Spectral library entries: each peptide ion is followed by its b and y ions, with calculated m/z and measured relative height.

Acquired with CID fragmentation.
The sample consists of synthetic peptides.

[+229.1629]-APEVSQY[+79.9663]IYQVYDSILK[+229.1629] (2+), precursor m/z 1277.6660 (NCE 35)
376.276[0.14] "y(1)"
489.360[0.24] "y(2)"
527.303[0.32] "b(3)"
602.444[0.07] "y(3)"
626.371[0.38] "b(4)"
689.476[1.00] "y(4)"
713.403[0.12] "b(5)"
804.503[0.23] "y(5)"
841.462[0.13] "b(6)"
964.984[0.01] "y(13)^2"
967.566[0.70] "y(6)"
1066.635[0.40] "y(7)"
1079.040[0.09] "y(15)^2"
1084.491[0.20] "b(7)"
1127.566[0.23] "y(16)^2"
1194.693[0.23] "y(8)"
1197.575[0.32] "b(8)"
1357.756[0.44] "y(9)"
1360.639[0.22] "b(9)"
1470.841[0.24] "y(10)"
1488.697[0.25] "b(10)"
1587.766[0.35] "b(11)"
1713.870[0.13] "y(11)"
1750.829[0.12] "b(12)"
1841.929[0.01] "y(12)"
1865.856[0.51] "b(13)"
1928.961[0.30] "y(13)"
1952.888[0.02] "b(14)"

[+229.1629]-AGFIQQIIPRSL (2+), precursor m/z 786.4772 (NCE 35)
301.207[0.12] "b(1)"
358.229[0.23] "b(2)"
375.235[0.03] "y(3)"
472.288[0.69] "y(4)"
477.790[0.21] "y(8)^2"
505.297[0.46] "b(3)"
585.372[0.31] "y(5)"
607.866[0.01] "y(10)^2"
618.381[0.33] "b(4)"
636.377[0.02] "y(11)^2"
677.414[0.50] "b(10)^2"
698.456[0.20] "y(6)"
720.930[0.20] "b(11)^2"
746.440[0.28] "b(5)"
826.515[0.19] "y(7)"
874.498[0.58] "b(6)"
954.573[0.38] "y(8)"
987.582[0.78] "b(7)"
1067.657[0.29] "y(9)"
1100.667[1.00] "b(8)"
1197.719[0.02] "b(9)"
1214.726[0.12] "y(10)"
1271.747[0.34] "y(11)"

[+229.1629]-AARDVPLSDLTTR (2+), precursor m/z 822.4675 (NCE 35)
301.207[0.03] "b(1)"
372.244[0.03] "b(2)"
377.214[0.02] "y(3)"
490.298[0.82] "y(4)"
501.285[0.02] "y(9)^2"
528.346[0.08] "b(3)"
577.822[0.18] "b(9)^2"
605.325[0.03] "y(5)"
634.364[0.04] "b(10)^2"
636.849[0.01] "y(11)^2"
643.372[0.36] "b(4)"
672.367[0.03] "y(12)^2"
684.888[0.07] "b(11)^2"
692.357[0.02] "y(6)"
735.412[0.11] "b(12)^2"
742.441[0.09] "b(5)"
805.441[0.11] "y(7)"
902.494[0.13] "y(8)"
952.578[0.02] "b(7)"
1001.563[0.40] "y(9)"
1039.610[0.02] "b(8)"
1116.589[0.13] "y(10)"
1154.637[1.00] "b(9)"
1267.721[0.03] "b(10)"
1368.768[0.02] "b(11)"
1469.816[0.07] "b(12)"

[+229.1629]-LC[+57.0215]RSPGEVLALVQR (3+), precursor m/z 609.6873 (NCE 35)
175.119[0.03] "y(1)"
303.178[0.03] "y(2)"
330.197[0.18] "b(3)^2"
343.254[0.06] "b(1)"
350.229[0.01] "y(6)^2"
373.713[0.07] "b(4)^2"
399.763[0.02] "y(7)^2"
402.246[0.09] "y(3)"
450.750[0.05] "b(6)^2"
492.795[0.02] "y(9)^2"
503.285[0.07] "b(2)"
515.330[0.75] "y(4)"
541.322[0.03] "y(10)^2"
564.805[0.25] "b(8)^2"
584.838[0.04] "y(11)^2"
586.367[0.39] "y(5)"
621.347[0.32] "b(9)^2"
656.866[1.00] "b(10)^2"
659.386[0.05] "b(3)"
662.888[0.03] "y(12)^2"
699.451[0.41] "y(6)"
713.408[0.81] "b(11)^2"
742.904[0.14] "y(13)^2"
746.418[0.03] "b(4)"
762.942[0.33] "b(12)^2"
798.520[0.26] "y(7)"
826.971[0.18] "b(13)^2"
843.471[0.02] "b(5)"
927.562[0.02] "y(8)"
984.584[0.04] "y(9)"
1029.535[0.03] "b(7)"
1081.636[0.15] "y(10)"
1128.603[0.02] "b(8)"
1168.668[0.05] "y(11)"
1312.724[0.02] "b(10)"

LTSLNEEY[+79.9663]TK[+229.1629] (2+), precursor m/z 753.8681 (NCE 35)
302.171[0.03] "b(3)"
376.276[0.77] "y(1)"
415.255[0.08] "b(4)"
477.323[0.86] "y(2)"
489.723[0.09] "y(5)^2"
529.298[0.22] "b(5)"
546.744[0.48] "y(6)^2"
603.286[0.41] "y(7)^2"
646.802[0.58] "y(8)^2"
658.341[0.27] "b(6)"
697.326[0.28] "y(9)^2"
720.353[1.00] "y(3)"
787.383[0.12] "b(7)"
849.396[0.44] "y(4)"
978.438[0.12] "y(5)"
1030.413[0.12] "b(8)"
1092.481[0.75] "y(6)"
1131.461[0.13] "b(9)"
1205.565[0.05] "y(7)"
1292.597[0.08] "y(8)"

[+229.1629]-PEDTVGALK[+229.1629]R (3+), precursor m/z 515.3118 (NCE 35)
175.119[0.09] "y(1)"
323.234[0.02] "y(3)^2"
358.753[0.02] "y(4)^2"
387.263[0.04] "y(5)^2"
436.798[0.07] "y(6)^2"
456.266[0.07] "b(2)"
487.321[1.00] "y(7)^2"
532.377[0.01] "y(2)"
544.835[0.12] "y(8)^2"
571.292[0.40] "b(3)"
609.356[0.02] "y(9)^2"
645.461[0.01] "y(3)"
672.340[0.11] "b(4)"
685.408[0.39] "b(9)^2"
771.409[0.02] "b(5)"
773.519[0.04] "y(5)"
828.430[0.04] "b(6)"
872.588[0.05] "y(6)"
899.467[0.03] "b(7)"
1012.551[0.01] "b(8)"

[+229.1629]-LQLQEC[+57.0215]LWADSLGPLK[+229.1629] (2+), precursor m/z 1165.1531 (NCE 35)
343.254[0.03] "b(1)"
376.276[0.16] "y(1)"
471.313[0.17] "b(2)"
489.360[0.02] "y(2)"
584.397[0.12] "b(3)"
586.413[0.22] "y(3)"
643.434[0.50] "y(4)"
712.456[0.19] "b(4)"
756.518[0.11] "y(5)"
841.498[0.23] "b(5)"
843.550[1.00] "y(6)"
930.000[0.01] "y(14)^2"
958.577[0.23] "y(7)"
994.030[0.01] "y(15)^2"
1001.529[0.25] "b(6)"
1029.614[0.45] "y(8)"
1114.613[0.39] "b(7)"
1215.693[0.27] "y(9)"
1300.692[0.29] "b(8)"
1328.778[0.10] "y(10)"
1371.729[0.19] "b(9)"
1486.756[0.75] "b(10)"
1488.808[0.20] "y(11)"
1573.788[0.11] "b(11)"
1617.851[0.10] "y(12)"
1686.872[0.08] "b(12)"
1743.894[0.13] "b(13)"
1745.909[0.08] "y(13)"
1858.993[0.05] "y(14)"
1954.031[0.06] "b(15)"
1987.052[0.03] "y(15)"